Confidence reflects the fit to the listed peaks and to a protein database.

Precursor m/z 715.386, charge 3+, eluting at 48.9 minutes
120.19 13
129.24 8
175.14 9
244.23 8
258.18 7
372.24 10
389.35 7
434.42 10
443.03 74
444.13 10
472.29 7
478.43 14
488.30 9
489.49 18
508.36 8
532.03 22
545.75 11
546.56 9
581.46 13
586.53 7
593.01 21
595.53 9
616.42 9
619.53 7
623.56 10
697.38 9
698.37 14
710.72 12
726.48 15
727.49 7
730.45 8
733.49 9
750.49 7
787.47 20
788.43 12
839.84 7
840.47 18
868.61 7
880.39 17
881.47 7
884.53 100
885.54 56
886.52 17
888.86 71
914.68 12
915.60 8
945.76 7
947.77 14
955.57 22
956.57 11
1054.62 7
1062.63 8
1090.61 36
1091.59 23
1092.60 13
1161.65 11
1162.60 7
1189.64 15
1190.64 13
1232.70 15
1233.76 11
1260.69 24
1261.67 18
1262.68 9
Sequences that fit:
- FCGTFRPAPLVAPGNQVTLR (0.99)
Mods: none; Molecular formula: C97H154N28O25S; Monoisotopic mass: 2143.1361 Da; Share of listed intensity explained: 59%; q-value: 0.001; Order not shown by the fragments: F1-C2, G3-T4, F5-A8, T18-L19
Annotation: y1 at 175.14, y3 at 389.35, y4 at 488.30, y5 at 616.42, y6 at 730.45, y7 at 787.47, y8 at 884.53, y8++ at 443.03, y9 at 955.57, y9++ at 478.43, y10 at 1054.62, y16++ at 868.61, y18++ at 947.77, b8 at 880.39, b9++ at 489.49, b10 at 1090.61, b10++ at 545.75, b11 at 1189.64, b11++ at 595.53, b12 at 1260.69, y3-NH3 at 372.24, b11-H2O++ at 586.53, a10 at 1062.63, Imm-F at 120.19, y7 M+1 at 788.43, b8 M+1 at 881.47, y8 M+1 at 885.54, y9 M+1 at 956.57, b10 M+1 at 1091.59, b11 M+1 at 1190.64, b12 M+1 at 1261.67

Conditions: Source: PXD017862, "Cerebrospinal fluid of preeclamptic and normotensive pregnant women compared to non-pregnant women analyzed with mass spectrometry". The sample originates from Homo sapiens. The study asks whether pregnancy-related proteins in cerebrospinal fluid are associated with preeclampsia. CSF collected at spinal anesthesia from preeclamptic women, normotensive pregnant women and non-pregnant women was compared by label-free proteomics. Experimental condition: material: cerebrospinal fluid. The protease here was trypsin. Instrument used: Orbitrap Fusion Lumos. Fragmentation used: HCD. The fragment scans are low resolution (about ±0.5 m/z).